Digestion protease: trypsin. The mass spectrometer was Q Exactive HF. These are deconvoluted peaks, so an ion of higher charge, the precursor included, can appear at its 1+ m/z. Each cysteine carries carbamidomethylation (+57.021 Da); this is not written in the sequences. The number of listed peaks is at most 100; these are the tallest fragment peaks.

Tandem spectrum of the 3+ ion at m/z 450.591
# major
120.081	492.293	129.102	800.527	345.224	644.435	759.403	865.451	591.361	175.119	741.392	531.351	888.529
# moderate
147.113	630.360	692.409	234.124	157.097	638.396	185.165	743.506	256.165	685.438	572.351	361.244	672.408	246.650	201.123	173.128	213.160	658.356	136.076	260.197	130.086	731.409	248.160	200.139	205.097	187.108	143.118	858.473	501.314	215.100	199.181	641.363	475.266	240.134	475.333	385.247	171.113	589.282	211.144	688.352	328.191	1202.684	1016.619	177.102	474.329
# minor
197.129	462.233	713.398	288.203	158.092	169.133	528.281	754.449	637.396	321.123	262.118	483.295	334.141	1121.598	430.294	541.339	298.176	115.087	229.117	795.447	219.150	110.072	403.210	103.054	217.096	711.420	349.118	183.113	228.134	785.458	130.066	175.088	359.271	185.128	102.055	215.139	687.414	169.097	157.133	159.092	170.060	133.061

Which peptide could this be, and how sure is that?
FGEKPVTVFGIR
Probability correct: 99%

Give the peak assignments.
120.081 [immonium F] | 492.293 [y(4)+] | 345.224 [y(3)+] | 759.403 [b(7)+] | 591.361 [y(5)+] | 175.119 [y(1)+] | 741.392 [b(7)-H2O+] | 888.529 [y(8)+] | 630.360 [a(6)+] | 692.409 [y(6)+] | 246.650 [y(4)++] | 201.123 [VT internal] | 173.128 [VT-CO internal] | 658.356 [b(6)+] | 731.409 [a(7)+] | 205.097 [b(2)+] | 143.118 [GI-CO internal] | 858.473 [b(8)+] | 475.266 [y(4)-NH3+] | 171.113 [GI internal] | 1202.684 [y(11)+] | 1016.619 [y(9)+] | 177.102 [a(2)+] | 197.129 [PV internal] | 462.233 [b(4)+] | 288.203 [y(2)+] | 158.092 [y(1)-NH3+] | 169.133 [PV-CO internal] | 334.141 [b(3)+] | 298.176 [PVT internal] | 183.113 [VT-H2O internal] | 102.055 [immonium E]

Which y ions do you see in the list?
y1, y2, y3, y4, y5, y6, y8, y9 and y11.

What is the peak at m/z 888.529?
The annotation at m/z 888.529 is y(8)+, which stands for the last 8 residues (PVTVFGIR), charge 1+.

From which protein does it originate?
Glyceraldehyde-3-phosphate dehydrogenase GAPC2, cytosolic (GAPC2, Q9FX54), residues 73 to 84; the same sequence is also encoded elsewhere (other genes: 5).

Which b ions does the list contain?
b2, b3, b4, b6, b7 and b8.